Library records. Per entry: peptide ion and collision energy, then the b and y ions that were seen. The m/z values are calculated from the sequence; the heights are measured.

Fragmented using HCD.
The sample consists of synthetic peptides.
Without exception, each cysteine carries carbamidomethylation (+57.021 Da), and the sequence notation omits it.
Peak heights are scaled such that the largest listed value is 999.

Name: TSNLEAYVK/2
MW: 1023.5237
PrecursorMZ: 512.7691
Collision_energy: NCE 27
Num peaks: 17
147.113 130 y1
189.087 515 b2
246.181 89 y2
303.130 132 b3
361.708 21 y6(2+)
409.245 95 y3
416.214 53 b4
418.729 52 y7(2+)
462.245 46 y8(2+)
480.282 242 y4
545.257 8 b5
609.324 500 y5
616.294 10 b6
722.408 389 y6
836.451 999 y7
878.425 8 b8
923.483 274 y8

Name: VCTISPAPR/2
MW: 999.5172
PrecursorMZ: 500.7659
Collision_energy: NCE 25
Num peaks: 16
175.119 27 y1
220.634 6 y4(2+)
260.106 511 b2
264.150 8 y5(2+)
320.692 3 y6(2+)
343.209 12 y3
361.154 173 b3
371.216 4 y7(2+)
440.262 308 y4
451.232 271 y8(2+)
474.238 34 b4
527.294 543 y5
561.270 21 b5
640.378 288 y6
741.425 999 y7
901.456 60 y8

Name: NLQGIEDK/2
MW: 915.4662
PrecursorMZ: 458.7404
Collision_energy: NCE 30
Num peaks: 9
147.113 643 y1
228.134 401 b2
262.140 408 y2
356.193 109 b3
391.182 165 y3
401.719 81 y7(2+)
504.266 116 y4
561.288 999 y5
689.346 854 y6

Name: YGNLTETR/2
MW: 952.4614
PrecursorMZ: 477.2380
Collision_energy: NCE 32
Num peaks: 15
175.119 112 y1
221.092 413 b2
253.632 4 y4(2+)
276.167 426 y2
310.174 11 y5(2+)
335.135 468 b3
367.196 4 y6(2+)
405.209 246 y3
448.219 29 b4
506.257 999 y4
549.267 5 b5
619.341 429 y5
678.309 3 b6
733.384 484 y6
790.405 888 y7

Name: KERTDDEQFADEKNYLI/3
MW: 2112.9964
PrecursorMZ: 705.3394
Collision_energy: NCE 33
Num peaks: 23
132.102 856 y1
245.186 531 y2
258.145 167 b2
373.177 648 b6(2+)
414.246 209 b3
437.699 550 b7(2+)
501.728 884 b8(2+)
575.262 453 b9(2+)
610.781 328 b10(2+)
630.321 422 b5
668.294 480 b11(2+)
732.815 322 b12(2+)
745.348 999 b6
796.863 448 b13(2+)
853.884 474 b14(2+)
874.390 663 b7
935.416 489 b15(2+)
965.494 252 y8
991.958 163 b16(2+)
993.458 188 y16(2+)
1002.449 642 b8
1149.517 136 b9
1335.581 134 b11

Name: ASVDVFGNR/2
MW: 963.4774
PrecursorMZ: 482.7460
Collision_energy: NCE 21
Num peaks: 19
159.076 241 b2
175.119 19 y1
258.145 53 b3
289.162 29 y2
296.664 24 y5(2+)
346.183 379 y3
354.177 6 y6(2+)
373.172 272 b4
403.711 381 y7(2+)
447.227 88 y8(2+)
472.240 223 b5
493.252 999 y4
592.320 345 y5
619.309 36 b6
676.330 4 b7
707.347 819 y6
790.373 3 b8
806.416 237 y7
893.448 37 y8

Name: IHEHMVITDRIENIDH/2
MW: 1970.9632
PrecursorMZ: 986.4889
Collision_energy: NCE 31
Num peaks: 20
156.077 903 y1
251.150 728 b2
271.104 390 y2
380.193 717 b3
517.252 336 b4
616.814 165 b10(2+)
648.292 236 b5
747.361 388 b6
794.899 316 b13(2+)
796.896 346 y13(2+)
860.445 197 b7
861.417 635 y14(2+)
896.458 194 y7
908.954 999 b15(2+)
929.947 375 y15(2+)
1112.533 308 y9
1225.617 345 y10
1324.686 332 y11
1455.726 306 y12
1592.785 184 y13

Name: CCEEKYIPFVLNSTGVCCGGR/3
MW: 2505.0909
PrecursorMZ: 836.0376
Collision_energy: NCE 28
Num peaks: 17
175.119 189 y1
449.193 146 y4
450.111 184 b3
540.728 139 b8(2+)
609.223 353 y5
614.262 302 b9(2+)
663.797 431 b10(2+)
708.292 362 y6
762.358 152 y14(2+)
765.313 774 y7
866.361 587 y8
953.393 673 y9
983.396 837 b7
1067.436 999 y10
1180.520 435 y11
1227.517 170 b9
1326.586 421 b10

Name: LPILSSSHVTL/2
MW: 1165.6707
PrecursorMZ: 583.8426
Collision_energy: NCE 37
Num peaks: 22
132.102 47 y1
211.144 999 b2
233.150 210 y2
324.228 303 b3
332.218 12 y3
418.237 127 b8(2+)
437.312 77 b4
467.771 9 b9(2+)
469.277 111 y4
518.295 24 b10(2+)
524.344 20 b5
527.301 59 y10(2+)
556.309 43 y5
643.341 50 y6
698.408 36 b7
730.373 192 y7
835.467 58 b8
843.457 295 y8
934.536 9 b9
956.541 117 y9
1035.583 10 b10
1053.594 39 y10